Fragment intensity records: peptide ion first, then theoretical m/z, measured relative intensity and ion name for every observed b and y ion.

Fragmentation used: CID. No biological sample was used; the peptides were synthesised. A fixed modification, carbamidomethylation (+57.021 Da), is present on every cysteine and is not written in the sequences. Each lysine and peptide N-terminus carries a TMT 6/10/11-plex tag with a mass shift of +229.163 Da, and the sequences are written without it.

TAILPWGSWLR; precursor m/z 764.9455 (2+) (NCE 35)
- (901.4679 1.000) [y7]
- (628.4232 0.720) [b4]
- (515.3391 0.630) [b3]
- (1014.5519 0.450) [y8]
- (402.2550 0.360) [b2]
- (1198.6731 0.250) [y10]
- (1127.6360 0.200) [y9]
- (331.2179 0.160) [b1]
- (1055.6086 0.100) [b8]
- (1354.7721 0.080) [b10]
- (618.3358 0.070) [y5]
- (911.5552 0.060) [b6]
- (968.5767 0.060) [b7]
- (402.7112 0.050) [y6(2+)]
- (804.4152 0.050) [y6]
- (1241.6880 0.050) [b9]
- (725.4759 0.030) [b5]
- (474.2823 0.020) [y3]
- (561.3143 0.020) [y4]
- (599.8402 0.010) [y10(2+)]

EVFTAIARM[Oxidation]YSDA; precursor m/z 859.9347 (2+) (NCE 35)
- (815.4108 1.000) [b12(2+)]
- (758.3138 0.115) [y6]
- (359.2128 0.104) [b1]
- (559.3320 0.104) [b8(2+)]
- (777.4344 0.094) [b5]
- (890.5185 0.094) [b6]
- (458.2812 0.083) [b2]
- (605.3496 0.073) [b3]
- (706.3973 0.062) [b4]
- (714.3813 0.062) [b10(2+)]
- (961.5556 0.062) [b7]
- (1261.5881 0.052) [y11]
- (1114.5198 0.042) [y10]
- (632.8497 0.031) [b9(2+)]
- (1013.4720 0.031) [y9]
- (1117.6567 0.031) [b8]
- (1360.6566 0.031) [y12]
- (942.4349 0.021) [y8]
- (631.2977 0.010) [y11(2+)]

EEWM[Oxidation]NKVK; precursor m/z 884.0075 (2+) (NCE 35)
- (376.2757 1.000) [y1]
- (488.2554 0.803) [b2]
- (1391.7394 0.672) [b7]
- (696.3733 0.639) [b7(2+)]
- (475.3441 0.590) [y2]
- (640.3835 0.574) [y6(2+)]
- (646.8391 0.541) [b6(2+)]
- (1279.7596 0.492) [y6]
- (674.3347 0.475) [b3]
- (704.9048 0.443) [y7(2+)]
- (359.2128 0.394) [b1]
- (946.6450 0.394) [y4]
- (1292.6709 0.246) [b6]
- (832.6021 0.229) [y3]
- (821.3701 0.180) [b4]
- (1408.8022 0.180) [y7]
- (935.4130 0.164) [b5]
- (1093.6804 0.164) [y5]
- (473.8261 0.082) [y4(2+)]
- (547.3438 0.066) [y5(2+)]